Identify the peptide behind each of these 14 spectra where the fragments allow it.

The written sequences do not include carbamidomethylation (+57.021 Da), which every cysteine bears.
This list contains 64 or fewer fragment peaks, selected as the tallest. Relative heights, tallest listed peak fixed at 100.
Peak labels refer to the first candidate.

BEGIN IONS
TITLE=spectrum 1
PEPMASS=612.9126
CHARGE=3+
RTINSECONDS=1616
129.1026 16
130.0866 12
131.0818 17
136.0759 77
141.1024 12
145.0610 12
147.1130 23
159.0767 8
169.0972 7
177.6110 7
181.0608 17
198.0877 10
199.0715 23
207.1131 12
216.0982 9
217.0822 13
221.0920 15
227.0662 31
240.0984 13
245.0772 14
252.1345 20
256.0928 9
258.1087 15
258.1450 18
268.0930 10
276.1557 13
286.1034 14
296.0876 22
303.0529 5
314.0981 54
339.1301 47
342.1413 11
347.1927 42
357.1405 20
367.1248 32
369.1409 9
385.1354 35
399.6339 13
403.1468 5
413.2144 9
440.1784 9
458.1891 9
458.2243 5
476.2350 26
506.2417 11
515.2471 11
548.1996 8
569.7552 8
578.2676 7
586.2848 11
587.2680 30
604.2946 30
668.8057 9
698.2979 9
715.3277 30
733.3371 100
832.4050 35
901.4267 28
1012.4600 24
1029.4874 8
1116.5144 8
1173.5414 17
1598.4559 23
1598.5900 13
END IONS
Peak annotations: 147.1130 -> y1 +K, 276.1557 -> y2 +E, 347.1927 -> y3 +A, 476.2350 -> y4 +E, 604.2946 -> y5 +Q, 733.3371 -> y6 +E, 832.4050 -> y7 +V, 245.0772 -> b2 +ED, 403.1468 -> b4 +SA, 129.1026 -> y1-18, 130.0866 -> y1-17, 258.1450 -> y2-18, 458.2243 -> y4-18, 586.2848 -> y5-18, 587.2680 -> y5-17, 715.3277 -> y6-18, 901.4267 -> y8-98, 1029.4874 -> y9-98, 515.2471 -> y9-98^2+, 1116.5144 -> y10-98, 1173.5414 -> y11-98, 668.8057 -> y12-98^2+, 227.0662 -> b2-18, 314.0981 -> b3-18, 385.1354 -> b4-18, 548.1996 -> b5-18, 217.0822 -> a2, 131.0818 -> int. SA-28, 145.0610 -> int. GS, 159.0767 -> int. SA, 198.0877 -> int. SQ-18, 216.0982 -> int. SQ, 221.0920 -> int. YG, 240.0984 -> int. EQ-18, 258.1087 -> int. EQ, 458.1891 -> int. EQEA, 136.0759 -> imm. Y
Top candidate: EDSAYGSQS[+79.9663]VEQEAEK [90%]; else EDSAYGS[+79.9663]QSVEQEAEK [10%]
Mods: phosphorylation on S9; Calculated monoisotopic mass: 1835.7098 Da; Precursor error: +3.3 ppm; Backbone bonds with an ion: 9 of 15; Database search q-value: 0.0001; Order not shown by the fragments: E1-D2, S3-A4, Y5-S9

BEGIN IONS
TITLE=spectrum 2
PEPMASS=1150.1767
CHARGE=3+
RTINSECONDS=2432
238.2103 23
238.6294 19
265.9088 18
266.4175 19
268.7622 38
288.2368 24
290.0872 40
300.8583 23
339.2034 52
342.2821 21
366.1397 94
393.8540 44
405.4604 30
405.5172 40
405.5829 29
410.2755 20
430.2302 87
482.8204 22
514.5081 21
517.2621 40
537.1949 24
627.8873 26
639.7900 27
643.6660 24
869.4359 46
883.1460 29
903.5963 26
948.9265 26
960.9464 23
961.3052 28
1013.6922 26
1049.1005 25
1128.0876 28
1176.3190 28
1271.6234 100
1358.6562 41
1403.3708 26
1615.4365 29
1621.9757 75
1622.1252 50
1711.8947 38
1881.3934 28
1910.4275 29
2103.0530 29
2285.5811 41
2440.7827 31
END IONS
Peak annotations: 430.2302 -> y4, 517.2621 -> y5 +S, 1271.6234 -> y12, 1358.6562 -> y13 +S, 869.4359 -> b8
Top candidate: DSQSPLQIPQSS[+79.9663]PEGDDTQSPLQNSQSSPEGK [45%]; else DSQSPLQIPQS[+79.9663]SPEGDDTQSPLQNSQSSPEGK [15%]

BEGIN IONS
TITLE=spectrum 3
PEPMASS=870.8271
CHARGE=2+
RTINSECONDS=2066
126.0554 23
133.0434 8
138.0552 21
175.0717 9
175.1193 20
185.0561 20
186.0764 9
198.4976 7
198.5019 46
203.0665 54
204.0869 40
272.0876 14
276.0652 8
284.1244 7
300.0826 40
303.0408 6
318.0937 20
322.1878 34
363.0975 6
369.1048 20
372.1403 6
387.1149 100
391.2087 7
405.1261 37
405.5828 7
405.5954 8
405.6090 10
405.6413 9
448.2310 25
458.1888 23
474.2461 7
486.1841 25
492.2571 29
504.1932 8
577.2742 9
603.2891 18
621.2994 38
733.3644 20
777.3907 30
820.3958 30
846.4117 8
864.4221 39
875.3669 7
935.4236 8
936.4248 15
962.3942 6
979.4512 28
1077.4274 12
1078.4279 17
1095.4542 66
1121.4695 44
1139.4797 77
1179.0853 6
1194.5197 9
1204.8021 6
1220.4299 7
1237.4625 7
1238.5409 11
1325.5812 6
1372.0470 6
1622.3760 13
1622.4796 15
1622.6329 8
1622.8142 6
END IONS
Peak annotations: 175.1193 -> y1 +R, 322.1878 -> y2 +F, 875.3669 -> y7, 962.3942 -> y8 +S, 1077.4274 -> y9 +D, 1237.4625 -> y10 +C, 203.0665 -> b2 +DS, 318.0937 -> b3 +D, 405.1261 -> b4 +S, 504.1932 -> b5 +V, 391.2087 -> y3-98, 492.2571 -> y4-98, 621.2994 -> y5-98, 777.3907 -> y7-98, 864.4221 -> y8-98, 979.4512 -> y9-98, 1139.4797 -> y10-98, 1220.4299 -> y10-17, 1238.5409 -> y11-98, 1325.5812 -> y12-98, 185.0561 -> b2-18, 300.0826 -> b3-18, 387.1149 -> b4-18, 486.1841 -> b5-18, 175.0717 -> a2, 276.0652 -> int. CD, 363.0975 -> int. CDS, 133.0434 -> imm. C(cam)
Top candidate: DSDSVCDSGVETS[+79.9663]FR [95%]
Mods: phosphorylation on S13; Calculated monoisotopic mass: 1739.6346 Da; Precursor error: +2.9 ppm; Backbone bonds with an ion: 9 of 14; Order not shown by the fragments: D1-S2, G9-S13

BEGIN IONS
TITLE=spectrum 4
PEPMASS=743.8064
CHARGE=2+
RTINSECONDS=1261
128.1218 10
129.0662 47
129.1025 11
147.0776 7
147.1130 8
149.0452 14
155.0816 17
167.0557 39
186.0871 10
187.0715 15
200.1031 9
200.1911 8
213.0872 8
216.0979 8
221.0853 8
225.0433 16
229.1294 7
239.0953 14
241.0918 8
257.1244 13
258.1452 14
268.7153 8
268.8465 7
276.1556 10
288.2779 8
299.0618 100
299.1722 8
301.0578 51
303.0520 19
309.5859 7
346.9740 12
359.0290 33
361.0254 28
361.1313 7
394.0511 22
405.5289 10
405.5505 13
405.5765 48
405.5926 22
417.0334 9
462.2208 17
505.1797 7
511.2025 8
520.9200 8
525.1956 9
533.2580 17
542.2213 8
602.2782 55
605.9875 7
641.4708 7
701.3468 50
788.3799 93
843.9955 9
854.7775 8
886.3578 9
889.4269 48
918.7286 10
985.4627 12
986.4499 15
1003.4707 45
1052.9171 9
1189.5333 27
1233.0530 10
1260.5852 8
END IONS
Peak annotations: 147.1130 -> y1 +K, 276.1556 -> y2 +E, 462.2208 -> y4 +GE, 533.2580 -> y5 +A, 886.3578 -> y8 +SVS[+79.9663], 129.0662 -> b2 +GA, 200.1031 -> b3 +A, 257.1244 -> b4 +G, 129.1025 -> y1-18, 258.1452 -> y2-18, 602.2782 -> y6-98, 701.3468 -> y7-98, 788.3799 -> y8-98, 889.4269 -> y9-98, 1003.4707 -> y10-98, 542.2213 -> y10-18^2+, 1189.5333 -> y12-98, 229.1294 -> a4
Top candidate: GAAGENTSVS[+79.9663]AGEEK [99%]
Mods: phosphorylation on S10; Calculated monoisotopic mass: 1485.5984 Da; Precursor error: -0.1 ppm; Backbone bonds with an ion: 8 of 14; Order not shown by the fragments: G1-A2, E5-T7, S8-S10, G12-E13

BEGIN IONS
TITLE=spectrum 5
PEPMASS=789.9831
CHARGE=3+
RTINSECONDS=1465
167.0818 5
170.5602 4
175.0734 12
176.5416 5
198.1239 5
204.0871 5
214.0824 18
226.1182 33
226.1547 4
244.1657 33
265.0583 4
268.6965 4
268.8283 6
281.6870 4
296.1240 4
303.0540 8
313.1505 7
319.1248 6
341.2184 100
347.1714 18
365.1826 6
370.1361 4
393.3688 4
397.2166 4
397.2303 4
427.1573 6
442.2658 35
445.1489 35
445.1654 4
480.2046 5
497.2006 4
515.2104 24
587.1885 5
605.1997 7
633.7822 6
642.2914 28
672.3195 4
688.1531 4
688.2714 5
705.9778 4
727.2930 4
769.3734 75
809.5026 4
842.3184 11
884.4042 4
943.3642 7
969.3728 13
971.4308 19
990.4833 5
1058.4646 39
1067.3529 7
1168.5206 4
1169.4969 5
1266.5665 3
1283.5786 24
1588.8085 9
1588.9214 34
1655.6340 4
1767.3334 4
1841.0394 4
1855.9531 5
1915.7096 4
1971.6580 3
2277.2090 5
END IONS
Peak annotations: 244.1657 -> y2 +PK, 341.2184 -> y3 +P, 442.2658 -> y4 +T, 672.3195 -> y6 +DD, 769.3734 -> y7 +P, 884.4042 -> y8 +D, 971.4308 -> y9 +S, 1058.4646 -> y10 +S, 1283.5786 -> y12 +PQ, 642.2914 -> y12^2+, 175.0734 -> b2 +SS, 319.1248 -> b4 +GS, 226.1547 -> y2-18, 1168.5206 -> y11-18, 1169.4969 -> y11-17, 633.7822 -> y12-17^2+, 214.0824 -> b3-18, 445.1654 -> b6-18, 605.1997 -> b7-18, 1067.3529 -> b11-18, 198.1239 -> int. PQ-28, 226.1182 -> int. PQ, 265.0583 -> int. PS[+79.9663], 313.1505 -> int. PQS, 515.2104 -> int. PQSSD, 688.2714 -> int. PS[+79.9663]PTPQ
Top candidate: SSGSSGCPS[+79.9663]PTPQSSDPDDTPPK [70%]; else SSGSS[+79.9663]GCPSPTPQSSDPDDTPPK [25%]

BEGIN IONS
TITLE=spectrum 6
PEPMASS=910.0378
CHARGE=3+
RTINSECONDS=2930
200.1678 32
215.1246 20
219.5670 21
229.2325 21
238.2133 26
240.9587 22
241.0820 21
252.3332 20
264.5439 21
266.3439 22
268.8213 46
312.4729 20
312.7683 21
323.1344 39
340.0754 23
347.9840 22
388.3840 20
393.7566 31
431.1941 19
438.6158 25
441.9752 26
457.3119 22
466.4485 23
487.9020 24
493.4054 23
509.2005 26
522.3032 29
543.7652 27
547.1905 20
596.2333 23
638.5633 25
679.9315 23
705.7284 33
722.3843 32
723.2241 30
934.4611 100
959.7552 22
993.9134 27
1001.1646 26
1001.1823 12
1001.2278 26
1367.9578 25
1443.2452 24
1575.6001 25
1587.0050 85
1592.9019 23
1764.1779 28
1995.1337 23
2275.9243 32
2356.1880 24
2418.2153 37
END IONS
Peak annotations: 522.3032 -> y4, 722.3843 -> y6 +AE, 934.4611 -> y8 +PD, 323.1344 -> b3 +[-17.0265]-QPN, 509.2005 -> b5 +EG, 596.2333 -> b6 +S
Top candidate: [-17.0265]-QPNEGSSSQEEEGPSTS[+79.9663]PDAESLFR [65%]; else [-17.0265]-QPNEGSSSQEEEGPS[+79.9663]TSPDAESLFR [10%]; else [-17.0265]-QPNEGSSSQEEEGPST[+79.9663]SPDAESLFR [5%]

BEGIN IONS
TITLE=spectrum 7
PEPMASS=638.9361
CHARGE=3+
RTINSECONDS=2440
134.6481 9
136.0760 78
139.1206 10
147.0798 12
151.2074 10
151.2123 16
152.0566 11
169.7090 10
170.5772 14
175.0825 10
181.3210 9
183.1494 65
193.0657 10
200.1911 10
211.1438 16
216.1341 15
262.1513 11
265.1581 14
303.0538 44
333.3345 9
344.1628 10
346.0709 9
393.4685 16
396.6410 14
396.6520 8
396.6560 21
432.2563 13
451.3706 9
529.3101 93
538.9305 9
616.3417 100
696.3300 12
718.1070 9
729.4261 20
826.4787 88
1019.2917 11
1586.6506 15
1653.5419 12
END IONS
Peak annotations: none made
Top candidate: not identified

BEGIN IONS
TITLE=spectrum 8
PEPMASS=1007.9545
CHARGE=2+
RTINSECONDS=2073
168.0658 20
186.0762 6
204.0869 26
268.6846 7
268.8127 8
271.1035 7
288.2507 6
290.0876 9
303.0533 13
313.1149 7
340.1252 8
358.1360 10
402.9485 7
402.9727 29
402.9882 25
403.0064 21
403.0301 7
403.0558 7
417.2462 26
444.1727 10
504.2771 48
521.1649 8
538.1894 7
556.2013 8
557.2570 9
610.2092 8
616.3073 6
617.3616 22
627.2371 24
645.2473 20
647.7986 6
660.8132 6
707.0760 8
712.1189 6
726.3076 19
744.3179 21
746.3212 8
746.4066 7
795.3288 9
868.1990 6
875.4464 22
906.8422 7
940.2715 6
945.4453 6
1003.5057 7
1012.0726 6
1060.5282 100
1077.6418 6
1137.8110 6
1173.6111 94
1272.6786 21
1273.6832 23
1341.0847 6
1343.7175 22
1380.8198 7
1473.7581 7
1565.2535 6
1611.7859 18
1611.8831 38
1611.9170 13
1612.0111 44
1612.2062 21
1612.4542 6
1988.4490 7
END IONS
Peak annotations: 417.2462 -> y4, 504.2771 -> y5 +S, 617.3616 -> y6 +L, 746.4066 -> y7 +E, 875.4464 -> y8 +E, 1003.5057 -> y9 +Q, 1060.5282 -> y10 +G, 1173.6111 -> y11 +L, 1272.6786 -> y12 +V, 1343.7175 -> y13 +A, 271.1035 -> b3-98, 358.1360 -> b4-98, 645.2473 -> b7-98, 744.3179 -> b8-98, 444.1727 -> int. GQEE, 1273.6832 -> y12 M+1
Top candidate: S[+79.9663]NSSSEAVLGQEELSAQAK [65%]; else SNS[+79.9663]SSEAVLGQEELSAQAK [15%]; else SNSS[+79.9663]SEAVLGQEELSAQAK [10%]; else SNSSS[+79.9663]EAVLGQEELSAQAK [5%]

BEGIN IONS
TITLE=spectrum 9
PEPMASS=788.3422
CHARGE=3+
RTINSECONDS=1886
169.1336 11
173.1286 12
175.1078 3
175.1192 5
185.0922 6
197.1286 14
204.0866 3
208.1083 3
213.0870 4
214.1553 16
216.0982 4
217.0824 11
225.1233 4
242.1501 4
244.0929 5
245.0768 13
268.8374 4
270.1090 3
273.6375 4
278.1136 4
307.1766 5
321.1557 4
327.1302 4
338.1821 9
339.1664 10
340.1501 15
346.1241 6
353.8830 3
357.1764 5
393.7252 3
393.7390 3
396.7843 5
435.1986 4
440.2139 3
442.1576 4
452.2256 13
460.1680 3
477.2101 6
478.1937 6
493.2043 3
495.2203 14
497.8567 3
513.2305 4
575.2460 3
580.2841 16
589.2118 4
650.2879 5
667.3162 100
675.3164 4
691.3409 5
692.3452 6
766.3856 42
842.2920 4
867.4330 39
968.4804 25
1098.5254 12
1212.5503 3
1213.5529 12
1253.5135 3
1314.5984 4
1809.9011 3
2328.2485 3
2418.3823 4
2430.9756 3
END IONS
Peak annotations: 175.1192 -> y1 +R, 338.1821 -> y2 +Y, 452.2256 -> y3 +N, 580.2841 -> y4 +Q, 667.3162 -> y5 +S, 766.3856 -> y6 +V, 867.4330 -> y7 +T, 968.4804 -> y8 +T, 1212.5503 -> y10 +DE, 242.1501 -> b2 +QI, 357.1764 -> b3 +D, 321.1557 -> y2-17, 435.1986 -> y3-17, 650.2879 -> y5-17, 225.1233 -> b2-17, 339.1664 -> b3-18, 340.1501 -> b3-17, 513.2305 -> b5-98, 214.1553 -> a2, 169.1336 -> int. PV-28, 197.1286 -> int. PV, 216.0982 -> int. SQ, 217.0824 -> int. TD, 244.0929 -> int. GGE, 245.0768 -> int. DE, 278.1136 -> int. NY, 346.1241 -> int. ETD, 440.2139 -> int. PVGGE, 493.2043 -> int. SQNY
Top candidate: QIDSS[+79.9663]PVGGETDETTVSQNYR [60%]; else QIDS[+79.9663]SPVGGETDETTVSQNYR [35%]

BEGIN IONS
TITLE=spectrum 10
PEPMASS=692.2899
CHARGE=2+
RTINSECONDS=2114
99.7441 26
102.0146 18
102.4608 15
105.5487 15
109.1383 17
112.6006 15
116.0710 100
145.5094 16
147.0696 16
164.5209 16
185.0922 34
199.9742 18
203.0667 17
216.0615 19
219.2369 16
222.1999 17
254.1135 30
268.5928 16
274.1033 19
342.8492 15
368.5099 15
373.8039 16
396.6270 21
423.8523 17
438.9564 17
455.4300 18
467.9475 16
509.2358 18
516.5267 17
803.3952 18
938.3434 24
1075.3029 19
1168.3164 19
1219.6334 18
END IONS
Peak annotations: 116.0710 -> y1 +P, 203.0667 -> b2 +SD, 274.1033 -> b3 +A, 185.0922 -> y2-18
Top candidate: SDASSPTIS[+79.9663]PASSP [25%]; else SDASSPTISPASS[+79.9663]P [20%]; else SDASS[+79.9663]PTISPASSP [10%]

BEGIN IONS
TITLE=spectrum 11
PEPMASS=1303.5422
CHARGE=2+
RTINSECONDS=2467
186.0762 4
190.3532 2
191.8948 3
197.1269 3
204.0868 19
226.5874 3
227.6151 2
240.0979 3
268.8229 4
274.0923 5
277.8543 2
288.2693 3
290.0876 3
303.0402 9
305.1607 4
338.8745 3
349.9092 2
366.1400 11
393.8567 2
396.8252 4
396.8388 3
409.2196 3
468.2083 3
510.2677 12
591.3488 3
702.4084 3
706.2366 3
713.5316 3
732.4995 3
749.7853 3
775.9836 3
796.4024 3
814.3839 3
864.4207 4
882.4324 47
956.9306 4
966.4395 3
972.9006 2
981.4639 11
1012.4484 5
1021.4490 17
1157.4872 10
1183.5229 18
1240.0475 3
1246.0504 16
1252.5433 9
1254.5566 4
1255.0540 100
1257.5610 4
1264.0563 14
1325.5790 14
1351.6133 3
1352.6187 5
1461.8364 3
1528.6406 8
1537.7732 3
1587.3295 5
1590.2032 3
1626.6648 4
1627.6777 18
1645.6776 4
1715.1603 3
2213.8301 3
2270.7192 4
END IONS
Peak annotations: 409.2196 -> y3 +SFR, 510.2677 -> y4 +T, 882.4324 -> y8, 1157.4872 -> y10 +CD, 240.0979 -> b2 +[-17.0265]-QQ, 468.2083 -> b4 +ID, 981.4639 -> b8, 1183.5229 -> b10 +SD, 305.1607 -> y2-17, 864.4207 -> y8-18, 1325.5790 -> y12-98, 1252.5433 -> b11-98, 1351.6133 -> b12-98, 1626.6648 -> b14-98, 1254.5566 -> prec-98^2+, 1352.6187 -> b12-98 M+1
Top candidate: [-17.0265]-QQIDELRDSDS[+79.9663]VCDSGVETSFR [90%]
Mods: cyclisation to pyroglutamate on the N-terminus and phosphorylation on S11; Calculated monoisotopic mass: 2605.0640 Da; Precursor error: +2.3 ppm; Backbone bonds with an ion: 8 of 21; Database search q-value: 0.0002; Order not shown by the fragments: Q1-Q2, I3-D4, E5-D8, S9-D10, S11-V12, C13-D14, S15-E18, S20-R22

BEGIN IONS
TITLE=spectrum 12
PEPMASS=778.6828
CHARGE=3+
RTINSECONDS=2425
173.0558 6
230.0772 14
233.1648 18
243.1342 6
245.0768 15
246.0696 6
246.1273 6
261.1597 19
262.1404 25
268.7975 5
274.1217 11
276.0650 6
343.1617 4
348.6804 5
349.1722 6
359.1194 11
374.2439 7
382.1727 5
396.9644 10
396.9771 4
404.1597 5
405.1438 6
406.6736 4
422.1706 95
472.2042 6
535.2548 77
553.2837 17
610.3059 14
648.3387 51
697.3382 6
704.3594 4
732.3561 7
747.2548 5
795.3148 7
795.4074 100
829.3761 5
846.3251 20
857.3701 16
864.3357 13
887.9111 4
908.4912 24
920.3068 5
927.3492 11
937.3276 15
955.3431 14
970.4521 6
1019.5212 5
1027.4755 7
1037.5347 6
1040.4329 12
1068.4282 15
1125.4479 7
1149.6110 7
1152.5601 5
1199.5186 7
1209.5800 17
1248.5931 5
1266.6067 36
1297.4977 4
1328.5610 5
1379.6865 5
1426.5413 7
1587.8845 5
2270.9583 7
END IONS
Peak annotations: 262.1404 -> y2 +DK, 422.1706 -> y3 +C, 535.2548 -> y4 +L, 648.3387 -> y5 +L, 795.4074 -> y6 +F, 908.4912 -> y7 +I, 1037.5347 -> y8 +E, 1152.5601 -> y9 +D, 1209.5800 -> y10 +G, 1266.6067 -> y11 +G, 1379.6865 -> y12 +L, 795.3148 -> b7, 955.3431 -> b8 +C, 1068.4282 -> b9 +L, 1125.4479 -> b10 +G, 1297.4977 -> b12 +GD, 1426.5413 -> b13 +E, 404.1597 -> y3-18, 405.1438 -> y3-17, 1019.5212 -> y8-18, 1248.5931 -> y11-18, 553.2837 -> b5-98, 610.3059 -> b6-98, 697.3382 -> b7-98, 349.1722 -> b7-98^2+, 857.3701 -> b8-98, 937.3276 -> b8-18, 970.4521 -> b9-98, 1027.4755 -> b10-98, 1199.5186 -> b12-98, 1328.5610 -> b13-98, 927.3492 -> a8, 1040.4329 -> a9, 173.0558 -> int. GD, 230.0772 -> int. GGD, 233.1648 -> int. IF-28, 243.1342 -> int. EI, 245.0768 -> int. DE, 246.1273 -> int. CL-28, 261.1597 -> int. IF, 274.1217 -> int. CL, 276.0650 -> int. CD, 343.1617 -> int. LGGD, 359.1194 -> int. GGDE, 374.2439 -> int. IFL
Top candidate: VNRNS[+79.9663]GSCLGGDEIFLLCDK [98%]
Mods: phosphorylation on S5; Calculated monoisotopic mass: 2333.0181 Da; Precursor error: +3.6 ppm; Backbone bonds with an ion: 12 of 19; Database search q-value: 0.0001; Order not shown by the fragments: V1-S7, D19-K20

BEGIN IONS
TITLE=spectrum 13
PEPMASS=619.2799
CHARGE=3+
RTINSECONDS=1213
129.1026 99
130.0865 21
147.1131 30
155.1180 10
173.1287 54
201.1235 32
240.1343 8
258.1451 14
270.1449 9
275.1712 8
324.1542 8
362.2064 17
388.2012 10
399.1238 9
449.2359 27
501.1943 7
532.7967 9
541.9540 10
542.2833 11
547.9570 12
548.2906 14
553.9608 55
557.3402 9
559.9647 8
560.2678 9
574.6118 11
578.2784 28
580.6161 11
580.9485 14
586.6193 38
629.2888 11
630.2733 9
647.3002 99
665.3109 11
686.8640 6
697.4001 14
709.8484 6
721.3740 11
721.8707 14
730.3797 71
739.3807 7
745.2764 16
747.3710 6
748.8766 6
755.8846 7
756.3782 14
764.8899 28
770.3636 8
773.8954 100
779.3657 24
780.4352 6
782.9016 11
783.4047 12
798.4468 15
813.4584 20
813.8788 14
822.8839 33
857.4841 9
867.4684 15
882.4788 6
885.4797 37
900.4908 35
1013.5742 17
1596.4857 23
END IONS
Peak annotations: 147.1131 -> y1 +K, 275.1712 -> y2 +Q, 362.2064 -> y3 +S, 449.2359 -> y4 +S, 578.2784 -> y5 +E, 745.2764 -> y6 +S[+79.9663], 201.1235 -> b2 +LS, 557.3402 -> b5 +SLR, 129.1026 -> y1-18, 130.0865 -> y1-17, 258.1451 -> y2-17, 560.2678 -> y5-18, 647.3002 -> y6-98, 324.1542 -> y6-98^2+, 388.2012 -> y7-98^2+, 779.3657 -> y14-98^2+, 822.8839 -> y15-98^2+, 270.1449 -> b3-18, 697.4001 -> b7-98, 798.4468 -> b8-98, 885.4797 -> b9-98, 1013.5742 -> b10-98, 173.1287 -> a2, 586.6193 -> prec-98^3+
Top candidate: LSSLRAS[+79.9663]TSKS[+79.9663]ESSQK [50%]; else LSSLRAST[+79.9663]SKS[+79.9663]ESSQK [30%]; else LSSLRASTS[+79.9663]KS[+79.9663]ESSQK [20%]

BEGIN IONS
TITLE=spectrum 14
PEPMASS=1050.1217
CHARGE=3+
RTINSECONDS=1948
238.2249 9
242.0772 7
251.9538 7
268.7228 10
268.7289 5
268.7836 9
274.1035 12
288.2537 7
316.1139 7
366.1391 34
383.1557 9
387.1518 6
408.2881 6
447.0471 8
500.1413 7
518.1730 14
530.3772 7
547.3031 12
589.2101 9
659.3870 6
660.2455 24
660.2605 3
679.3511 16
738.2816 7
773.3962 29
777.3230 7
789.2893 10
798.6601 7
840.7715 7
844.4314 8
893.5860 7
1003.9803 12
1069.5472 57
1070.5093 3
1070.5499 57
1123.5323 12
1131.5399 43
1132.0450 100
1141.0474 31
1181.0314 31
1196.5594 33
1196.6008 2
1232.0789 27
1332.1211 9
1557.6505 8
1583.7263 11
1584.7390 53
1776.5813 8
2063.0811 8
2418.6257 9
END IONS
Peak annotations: 547.3031 -> y4, 773.3962 -> y6 +PE, 844.4314 -> y7 +A, 1069.5472 -> y9 +PQ, 1583.7263 -> y13, 518.1730 -> b5, 589.2101 -> b6 +A, 660.2455 -> b7 +A, 789.2893 -> b8 +E, 1003.9803 -> y17-98^2+, 1131.5399 -> y20-98^2+, 242.0772 -> b3-18, 274.1035 -> int. SGE, 316.1139 -> int. GEE, 387.1518 -> int. GEEA, 1070.5499 -> y9 M+1, 1132.0450 -> y20-98^2+ M+1
Top candidate: DSGEEAAEPSAPSRT[+79.9663]PQCEPQAPEMLQR [45%]; else DSGEEAAEPSAPS[+79.9663]RTPQCEPQAPEMLQR [40%]

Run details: Organism of origin: Homo sapiens. The sample was digested using trypsin. How were the spectra acquired? On Q Exactive HF, using CID.